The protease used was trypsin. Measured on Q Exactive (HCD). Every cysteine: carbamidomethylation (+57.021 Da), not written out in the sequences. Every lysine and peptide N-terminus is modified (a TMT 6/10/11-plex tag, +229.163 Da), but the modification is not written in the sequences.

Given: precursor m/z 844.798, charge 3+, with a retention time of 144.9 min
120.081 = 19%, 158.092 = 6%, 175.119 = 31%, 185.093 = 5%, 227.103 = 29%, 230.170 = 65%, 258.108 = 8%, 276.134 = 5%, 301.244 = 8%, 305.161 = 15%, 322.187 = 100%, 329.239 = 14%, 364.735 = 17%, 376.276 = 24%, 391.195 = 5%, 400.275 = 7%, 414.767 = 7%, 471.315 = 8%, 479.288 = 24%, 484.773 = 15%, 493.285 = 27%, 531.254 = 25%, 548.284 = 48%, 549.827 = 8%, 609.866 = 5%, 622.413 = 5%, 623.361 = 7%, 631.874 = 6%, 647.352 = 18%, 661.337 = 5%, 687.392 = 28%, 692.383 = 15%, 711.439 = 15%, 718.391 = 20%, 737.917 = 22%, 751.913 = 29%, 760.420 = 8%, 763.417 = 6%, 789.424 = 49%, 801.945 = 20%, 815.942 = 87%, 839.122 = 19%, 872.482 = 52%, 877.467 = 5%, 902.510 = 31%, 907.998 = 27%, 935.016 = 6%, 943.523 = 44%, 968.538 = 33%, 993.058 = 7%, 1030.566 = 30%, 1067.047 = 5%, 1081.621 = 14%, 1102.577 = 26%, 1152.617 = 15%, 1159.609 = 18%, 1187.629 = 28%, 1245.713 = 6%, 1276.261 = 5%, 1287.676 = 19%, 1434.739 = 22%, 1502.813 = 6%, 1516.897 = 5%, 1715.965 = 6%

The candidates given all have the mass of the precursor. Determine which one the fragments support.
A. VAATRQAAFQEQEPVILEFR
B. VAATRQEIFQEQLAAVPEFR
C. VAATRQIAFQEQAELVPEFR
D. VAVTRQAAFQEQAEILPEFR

Option B.

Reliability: 99%
What each peak is:
- 120.081: immonium F
- 158.092: y(1)-17
- 175.119: y(1)
- 227.103: int. PE
- 230.170: intact tag
- 258.108: int. QE
- 276.134: int. FQ
- 301.244: a(1)
- 305.161: y(2)-17
- 322.187: y(2)
- 329.239: b(1)
- 364.735: b(5)(2+)
- 400.275: b(2)
- 471.315: b(3)
- 484.773: b(7)-17(2+)
- 493.285: b(7)(2+)
- 531.254: y(4)-17
- 548.284: y(4)
- 549.827: b(8)(2+)
- 623.361: b(9)(2+)
- 647.352: y(5)
- 687.392: b(10)(2+)
- 711.439: b(5)-17
- 718.391: y(6)
- 751.913: b(11)(2+)
- 789.424: y(7)
- 815.942: b(12)(2+)
- 839.122: prec-17(3+)
- 872.482: b(13)(2+)
- 902.510: y(8)
- 907.998: b(14)(2+)
- 935.016: b(15)-17(2+)
- 943.523: b(15)(2+)
- 968.538: b(7)-17
- 993.058: b(16)(2+)
- 1030.566: y(9)
- 1067.047: y(18)(2+)
- 1081.621: b(8)-17
- 1102.577: y(19)(2+)
- 1159.609: y(10)
- 1245.713: b(9)
- 1287.676: y(11)
- 1434.739: y(12)
- 1502.813: b(11)